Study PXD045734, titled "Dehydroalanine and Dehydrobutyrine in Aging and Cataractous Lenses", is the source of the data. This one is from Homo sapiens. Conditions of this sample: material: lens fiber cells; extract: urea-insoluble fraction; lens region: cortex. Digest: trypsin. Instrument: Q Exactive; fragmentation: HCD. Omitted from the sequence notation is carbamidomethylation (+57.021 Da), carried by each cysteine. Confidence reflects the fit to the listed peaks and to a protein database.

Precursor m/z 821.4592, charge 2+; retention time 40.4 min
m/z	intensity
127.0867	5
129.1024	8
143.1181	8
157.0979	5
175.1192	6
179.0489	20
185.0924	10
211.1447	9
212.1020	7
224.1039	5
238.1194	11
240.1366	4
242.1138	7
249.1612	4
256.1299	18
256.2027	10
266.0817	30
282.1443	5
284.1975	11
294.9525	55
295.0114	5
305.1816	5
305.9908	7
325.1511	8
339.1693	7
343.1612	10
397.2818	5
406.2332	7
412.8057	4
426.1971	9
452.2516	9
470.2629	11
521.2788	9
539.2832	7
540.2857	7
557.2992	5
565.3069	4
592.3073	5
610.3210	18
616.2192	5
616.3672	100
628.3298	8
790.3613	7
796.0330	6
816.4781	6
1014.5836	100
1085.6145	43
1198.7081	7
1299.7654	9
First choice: SPGTTLAPTTVPITSAK
Confidence: 0.99
Formula: C72H124N18O25
Calculated monoisotopic mass: 1640.8985 Da
Error: +3.3 ppm
Intensity explained: 63%
Bonds covered: 10 of 16
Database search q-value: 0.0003
Protein's organism: Homo sapiens
Measured neutral mass: 1640.904 Da
Matched peaks:
127.0867	5	?
129.1024	8	y1-H2O
143.1181	8	?
157.0979	5	a2
175.1192	6	?
179.0489	20	?
185.0924	10	b2
211.1447	9	int. PI
212.1020	7	?
224.1039	5	b3-H2O
238.1194	11	int. PGT-H2O
240.1366	4	?
242.1138	7	b3
249.1612	4	?
256.1299	18	int. PGT
256.2027	10	?
266.0817	30	?
282.1443	5	?
284.1975	11	?
294.9525	55	?
295.0114	5	?
305.1816	5	y3
305.9908	7	?
325.1511	8	b4-H2O
339.1693	7	?
343.1612	10	b4
397.2818	5	?
406.2332	7	y4
412.8057	4	?
426.1971	9	b5-H2O
452.2516	9	?
470.2629	11	int. PGTTL
521.2788	9	?
539.2832	7	b6-H2O
540.2857	7	?
557.2992	5	b6
565.3069	4	?
592.3073	5	?
610.3210	18	b7-H2O
616.2192	5	?
616.3672	100	y6
628.3298	8	b7
790.3613	7	?
796.0330	6	?
816.4781	6	y8
1014.5836	100	y10
1085.6145	43	y11
1198.7081	7	y12
1299.7654	9	y13